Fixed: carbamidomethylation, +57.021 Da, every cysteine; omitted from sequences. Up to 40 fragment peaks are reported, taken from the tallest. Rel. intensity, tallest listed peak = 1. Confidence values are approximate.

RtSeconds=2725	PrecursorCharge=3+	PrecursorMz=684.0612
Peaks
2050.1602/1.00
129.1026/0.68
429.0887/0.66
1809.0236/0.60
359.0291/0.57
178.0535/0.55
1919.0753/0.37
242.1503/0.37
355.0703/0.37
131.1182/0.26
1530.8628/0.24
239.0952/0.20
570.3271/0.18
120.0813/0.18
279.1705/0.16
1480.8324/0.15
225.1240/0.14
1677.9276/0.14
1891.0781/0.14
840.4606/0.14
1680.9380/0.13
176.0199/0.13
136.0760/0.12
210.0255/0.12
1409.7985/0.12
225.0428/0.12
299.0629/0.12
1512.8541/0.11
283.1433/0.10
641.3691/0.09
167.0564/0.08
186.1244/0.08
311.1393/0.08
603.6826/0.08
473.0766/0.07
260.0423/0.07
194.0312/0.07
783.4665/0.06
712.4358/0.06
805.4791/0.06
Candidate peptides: {"LQKSLAAAAGKQELAKYFL": "very likely"}
Modifications: none; Calculated mass: 2049.1623 Da; Precursor mass error: -0.2 ppm; Matched intensity: 44%; Cleavages seen: 8 of 18; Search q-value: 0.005; Taxon: Homo sapiens; Measured neutral mass: 2049.162 Da; Residues whose order the peaks leave open: L1-Q2, S4-A7, A9-L14, K16-Y17
Peak identities:
120.0813,Imm-F
136.0760,Imm-Y
225.1240,b2-17
242.1503,b2
279.1705,y2
570.3271,y4
603.6826,y17^3+
641.3691,y5
712.4358,b7
783.4665,b8
1409.7985,b14
1480.8324,b15
1680.9380,y16
1809.0236,y17
1891.0781,a18
1919.0753,b18
2050.1602,precursor

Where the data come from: The sample was taken from Homo sapiens. Peptides analyzed as is, no protease digest. Data acquired on Q Exactive.